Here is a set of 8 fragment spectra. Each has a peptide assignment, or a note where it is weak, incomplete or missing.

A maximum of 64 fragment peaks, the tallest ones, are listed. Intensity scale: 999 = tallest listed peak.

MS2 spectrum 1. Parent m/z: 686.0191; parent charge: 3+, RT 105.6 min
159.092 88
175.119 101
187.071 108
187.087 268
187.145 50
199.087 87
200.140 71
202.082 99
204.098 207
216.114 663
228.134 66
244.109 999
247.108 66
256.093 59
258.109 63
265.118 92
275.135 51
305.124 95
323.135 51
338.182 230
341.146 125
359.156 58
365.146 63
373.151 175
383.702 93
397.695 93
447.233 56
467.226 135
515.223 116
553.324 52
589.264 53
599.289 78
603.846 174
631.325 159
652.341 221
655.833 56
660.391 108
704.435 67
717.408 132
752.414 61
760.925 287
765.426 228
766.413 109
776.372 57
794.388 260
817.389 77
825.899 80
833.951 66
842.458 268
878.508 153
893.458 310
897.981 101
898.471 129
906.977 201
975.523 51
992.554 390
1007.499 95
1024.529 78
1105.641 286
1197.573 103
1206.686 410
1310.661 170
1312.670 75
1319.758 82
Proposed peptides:
* GWEYSNLTLNLLK(cam)EYR (0.90)
Identified fragments: 159.092 Imm-W | 175.119 y1 | 200.140 int(NL-CO) | 202.082 int(SN) | 216.114 a2 | 228.134 int(NL) | 244.109 b2 | 338.182 y2 | 365.146 int(YSN) | 373.151 b3 | 467.226 y3 | 553.324 y8++ | 603.846 y9++ | 652.341 y4 | 660.391 y10++ | 717.408 y11++ | 752.414 y12-NH3++ | 760.925 y12++ | 765.426 y5 | 833.951 y13-NH3++ | 842.458 y13++ | 878.508 y6 | 897.981 y14-H2O++ | 898.471 y14-NH3++ | 906.977 y14++ | 975.523 y7-NH3 | 992.554 y7 | 1105.641 y8 | 1206.686 y9 | 1319.758 y10

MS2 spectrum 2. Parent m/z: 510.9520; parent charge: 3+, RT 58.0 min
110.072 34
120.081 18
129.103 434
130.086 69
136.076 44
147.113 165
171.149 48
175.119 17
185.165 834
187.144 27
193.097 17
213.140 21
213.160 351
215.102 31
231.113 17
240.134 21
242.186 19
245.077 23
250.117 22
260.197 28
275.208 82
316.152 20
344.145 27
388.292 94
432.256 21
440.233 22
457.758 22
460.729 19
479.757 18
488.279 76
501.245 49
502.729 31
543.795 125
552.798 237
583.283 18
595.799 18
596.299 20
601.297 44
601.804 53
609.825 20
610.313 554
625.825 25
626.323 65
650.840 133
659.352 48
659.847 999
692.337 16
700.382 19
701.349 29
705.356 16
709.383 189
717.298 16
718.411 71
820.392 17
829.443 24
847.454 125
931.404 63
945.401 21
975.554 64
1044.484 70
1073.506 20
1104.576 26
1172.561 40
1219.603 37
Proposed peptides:
* IVVN(deam)EKESQDLKK (0.99)
Identified fragments: 129.103 y1-H2O | 130.086 y1-NH3 | 147.113 y1 | 185.165 a2 | 213.160 b2 | 215.102 int(VN(deam)) | 242.186 int(LK) | 245.077 int(N(deam)E) | 275.208 y2 | 344.145 int(VN(deam)E) | 388.292 y3 | 440.233 y11+++ | 488.279 y8++ | 543.795 y9-H2O++ | 552.798 y9++ | 601.804 y10-NH3++ | 610.313 y10++ | 650.840 y11-H2O++ | 659.847 y11++ | 700.382 y12-H2O++ | 709.383 y12++ | 718.411 y6 | 829.443 y7-H2O | 847.454 y7 | 975.554 y8

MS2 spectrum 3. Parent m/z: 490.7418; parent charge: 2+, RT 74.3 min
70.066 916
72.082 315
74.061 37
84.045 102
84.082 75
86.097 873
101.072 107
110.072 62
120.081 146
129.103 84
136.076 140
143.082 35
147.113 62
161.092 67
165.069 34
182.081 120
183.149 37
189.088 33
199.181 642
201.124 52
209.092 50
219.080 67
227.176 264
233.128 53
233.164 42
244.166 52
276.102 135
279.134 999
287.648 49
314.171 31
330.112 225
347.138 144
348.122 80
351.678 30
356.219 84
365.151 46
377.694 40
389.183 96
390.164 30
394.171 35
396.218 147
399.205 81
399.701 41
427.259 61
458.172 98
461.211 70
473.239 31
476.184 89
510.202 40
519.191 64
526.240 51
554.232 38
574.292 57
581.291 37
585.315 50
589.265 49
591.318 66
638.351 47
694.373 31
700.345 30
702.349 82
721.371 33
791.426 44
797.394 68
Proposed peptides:
* LIEAM(ox)QPY (0.99)
Identified fragments: 70.066 Imm-P | 84.045 Imm-E-H2O | 86.097 Imm-L/I | 101.072 Imm-Q | 136.076 Imm-Y | 182.081 y1 | 199.181 a2 | 219.080 int(AM(ox)) | 227.176 b2 | 276.102 int(M(ox)Q) | 279.134 y2 | 314.171 int(IEA) | 330.112 int(EAM(ox)-H2O) | 347.138 int(AM(ox)Q) | 348.122 int(EAM(ox)) | 356.219 b3 | 389.183 y3-H2O | 390.164 y3-NH3 | 427.259 b4 | 461.211 int(IEAM(ox)) | 476.184 int(EAM(ox)Q) | 554.232 y4 | 574.292 b5 | 638.351 b6-CH4SO | 702.349 b6

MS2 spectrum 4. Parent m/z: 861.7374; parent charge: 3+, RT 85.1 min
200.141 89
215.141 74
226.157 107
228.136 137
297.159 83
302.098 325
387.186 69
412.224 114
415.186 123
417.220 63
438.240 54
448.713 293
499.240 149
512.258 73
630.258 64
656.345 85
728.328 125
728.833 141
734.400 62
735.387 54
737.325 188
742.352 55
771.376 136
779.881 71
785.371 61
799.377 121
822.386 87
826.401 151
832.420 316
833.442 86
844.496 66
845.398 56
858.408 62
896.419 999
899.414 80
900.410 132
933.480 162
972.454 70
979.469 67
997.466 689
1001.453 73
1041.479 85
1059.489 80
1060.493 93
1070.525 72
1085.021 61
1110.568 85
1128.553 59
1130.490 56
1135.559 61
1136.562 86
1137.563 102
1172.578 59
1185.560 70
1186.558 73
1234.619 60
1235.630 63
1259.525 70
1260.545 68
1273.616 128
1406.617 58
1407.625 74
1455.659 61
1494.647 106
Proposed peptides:
* GDEIPKGEPFDSNSITPGTEFM(ox)AK (0.99)
Identified fragments: 200.141 y2-H2O | 215.141 int(IT) | 226.157 int(PK) | 302.098 b3 | 412.224 int(PKGE) | 415.186 b4 | 448.713 y8++ | 499.240 y9++ | 512.258 y4 | 656.345 int(PKGEPF) | 728.328 b14-H2O++ | 728.833 b14-NH3++ | 737.325 b14++ | 742.352 y6 | 785.371 b15-NH3++ | 799.377 y7 | 822.386 y15-NH3++ | 826.401 b8 | 896.419 y8 | 933.480 y9-CH4SO | 972.454 y18++ | 979.469 y9-H2O | 997.466 y9 | 1070.525 b10 | 1085.021 y20++ | 1110.568 y10 | 1185.560 b11 | 1186.558 b11 isotope | 1455.659 b14-H2O

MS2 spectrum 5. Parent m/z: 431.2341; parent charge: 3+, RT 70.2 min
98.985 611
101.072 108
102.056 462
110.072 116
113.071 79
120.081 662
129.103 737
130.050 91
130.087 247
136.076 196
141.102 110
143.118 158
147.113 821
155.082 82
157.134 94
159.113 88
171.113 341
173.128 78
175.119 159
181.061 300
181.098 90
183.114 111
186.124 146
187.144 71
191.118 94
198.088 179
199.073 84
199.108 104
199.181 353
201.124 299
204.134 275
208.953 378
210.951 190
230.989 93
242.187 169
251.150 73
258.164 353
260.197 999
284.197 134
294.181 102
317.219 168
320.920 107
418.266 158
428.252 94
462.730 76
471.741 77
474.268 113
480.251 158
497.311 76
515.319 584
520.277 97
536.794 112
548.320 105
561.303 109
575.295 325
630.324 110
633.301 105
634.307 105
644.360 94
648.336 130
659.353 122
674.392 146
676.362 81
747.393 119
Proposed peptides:
* K(cam)FLDSEPTIGK (0.40)
* (cam)-KFLDSEPTIGK (0.30)
* KFLD(cam)SEPTIGK (0.15)
Identified fragments, assuming the first: 102.056 Imm-E | 120.081 Imm-F | 129.103 y1-H2O | 130.087 y1-NH3 | 147.113 y1 | 159.113 y3++ | 186.124 y2-H2O | 201.124 y4-NH3++ | 204.134 y2 | 258.164 y5++ | 317.219 y3 | 418.266 y4 | 471.741 y9-NH3++ | 497.311 y5-H2O | 515.319 y5 | 561.303 b4 | 630.324 b5-H2O | 644.360 y6 | 648.336 b5

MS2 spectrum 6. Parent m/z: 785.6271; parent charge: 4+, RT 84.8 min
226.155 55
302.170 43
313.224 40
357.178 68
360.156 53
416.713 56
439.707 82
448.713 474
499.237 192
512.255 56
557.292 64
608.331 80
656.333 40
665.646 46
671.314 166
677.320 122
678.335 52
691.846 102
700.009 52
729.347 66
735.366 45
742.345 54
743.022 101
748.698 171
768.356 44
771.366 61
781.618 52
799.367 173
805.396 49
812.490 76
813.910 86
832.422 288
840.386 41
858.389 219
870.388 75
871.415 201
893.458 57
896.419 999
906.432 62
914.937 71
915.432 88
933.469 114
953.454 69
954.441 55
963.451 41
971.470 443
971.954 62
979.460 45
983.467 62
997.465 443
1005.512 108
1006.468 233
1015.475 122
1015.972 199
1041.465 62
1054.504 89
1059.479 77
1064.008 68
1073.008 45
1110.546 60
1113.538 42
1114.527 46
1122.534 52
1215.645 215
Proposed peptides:
* KAIEN(deam)GDEIPKGEPFDSNSITPGTEFM(ox)AK (0.95)
Identified fragments: 226.155 int(PK) | 302.170 int(SIT) | 313.224 b3 | 357.178 int(TPGT) | 360.156 int(PFD) | 416.713 y8-CH4SO++ | 439.707 y8-H2O++ | 448.713 y8++ | 499.237 y9++ | 512.255 y4 | 557.292 b5 | 677.320 b19+++ | 691.846 b13++ | 729.347 b7 | 735.366 y7-CH4SO | 742.345 y6 | 748.698 b21+++ | 799.367 y7 | 805.396 b15-NH3++ | 813.910 b15++ | 832.422 y8-CH4SO | 840.386 b8-H2O | 858.389 b8 | 871.415 b16++ | 896.419 y8 | 906.432 b17-NH3++ | 914.937 b17++ | 915.432 b17++ isotope | 933.469 y9-CH4SO | 953.454 b9-H2O | 954.441 b9-NH3 | 963.451 b18-NH3++ | 971.470 b9 | 971.954 b18++ | 979.460 y9-H2O | 997.465 y9 | 1006.468 b19-H2O++ | 1015.475 b19++ | 1015.972 b19++ isotope | 1110.546 y10 | 1113.538 b21-H2O++ | 1122.534 b21++

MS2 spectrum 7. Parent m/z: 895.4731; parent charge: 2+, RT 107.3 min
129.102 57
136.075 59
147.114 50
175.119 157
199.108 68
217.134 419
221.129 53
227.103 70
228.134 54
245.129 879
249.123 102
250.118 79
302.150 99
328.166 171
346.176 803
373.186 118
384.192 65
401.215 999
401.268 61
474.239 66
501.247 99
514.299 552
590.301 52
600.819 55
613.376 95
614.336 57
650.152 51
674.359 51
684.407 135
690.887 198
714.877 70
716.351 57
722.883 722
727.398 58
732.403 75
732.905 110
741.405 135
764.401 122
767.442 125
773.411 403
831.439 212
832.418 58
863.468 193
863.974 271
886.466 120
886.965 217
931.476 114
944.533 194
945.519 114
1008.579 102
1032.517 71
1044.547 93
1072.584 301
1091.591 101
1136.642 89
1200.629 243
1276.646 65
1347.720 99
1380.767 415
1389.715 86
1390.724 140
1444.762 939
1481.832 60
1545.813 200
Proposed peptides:
* PFTPFQQLM(ox)AVLPER (0.99)
Identified fragments: 175.119 y1 | 199.108 int(TP) | 217.134 a2 | 221.129 int(FT-CO) | 227.103 int(PE) | 245.129 b2 | 249.123 int(FT) | 328.166 b3-H2O | 346.176 b3 | 373.186 int(PFQ) | 384.192 y3-NH3 | 401.215 y3 | 501.247 int(PFQQ) | 514.299 y4 | 590.301 b5 | 600.819 y10++ | 613.376 y5 | 674.359 y11++ | 684.407 y6 | 690.887 y12-CH4SO++ | 722.883 y12++ | 741.405 y13-CH4SO++ | 764.401 y13-H2O++ | 767.442 y7-CH4SO | 773.411 y13++ | 831.439 y7 | 863.468 parent-CH4SO++ | 863.974 parent-CH4SO++ isotope | 886.466 parent-H2O++ | 886.965 parent-NH3++ | 944.533 y8 | 1008.579 y9-CH4SO | 1072.584 y9 | 1136.642 y10-CH4SO | 1200.629 y10 | 1276.646 b11 | 1347.720 y11 | 1380.767 y12-CH4SO | 1389.715 b12 | 1390.724 b12 isotope | 1444.762 y12 | 1545.813 y13

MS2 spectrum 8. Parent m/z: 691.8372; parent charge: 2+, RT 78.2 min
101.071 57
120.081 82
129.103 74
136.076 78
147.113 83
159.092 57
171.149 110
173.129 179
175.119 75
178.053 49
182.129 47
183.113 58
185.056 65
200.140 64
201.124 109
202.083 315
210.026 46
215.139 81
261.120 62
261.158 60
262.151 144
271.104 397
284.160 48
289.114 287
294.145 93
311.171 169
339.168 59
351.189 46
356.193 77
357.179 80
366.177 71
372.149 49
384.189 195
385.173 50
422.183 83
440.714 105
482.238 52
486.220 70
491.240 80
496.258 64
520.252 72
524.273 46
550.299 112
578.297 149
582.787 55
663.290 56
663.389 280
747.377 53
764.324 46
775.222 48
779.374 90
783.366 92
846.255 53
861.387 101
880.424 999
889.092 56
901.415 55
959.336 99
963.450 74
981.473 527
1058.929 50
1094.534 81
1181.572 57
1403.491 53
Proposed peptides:
* SNSITPGTEFMAK (0.99)
Identified fragments: 120.081 Imm-F | 129.103 y1-H2O | 147.113 y1 | 185.056 b2-NH3 | 200.140 y2-H2O | 201.124 y2-NH3 | 202.083 b2 | 215.139 int(IT) | 261.120 a3 | 271.104 b3-H2O | 289.114 b3 | 357.179 int(TPGT) | 384.189 b4-H2O | 385.173 b4-NH3 | 440.714 y8++ | 482.238 y9-H2O++ | 486.220 b5-NH3 | 491.240 y9++ | 496.258 y4 | 582.787 y11-NH3++ | 783.366 y7 | 880.424 y8 | 963.450 y9-H2O | 981.473 y9 | 1094.534 y10 | 1181.572 y11

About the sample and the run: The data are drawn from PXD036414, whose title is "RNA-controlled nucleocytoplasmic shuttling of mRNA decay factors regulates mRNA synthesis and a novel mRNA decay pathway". Derived from Saccharomyces cerevisiae. Proteins were subjected to digestion with trypsin. MS2 spectra: HCD, acquired on Q Exactive.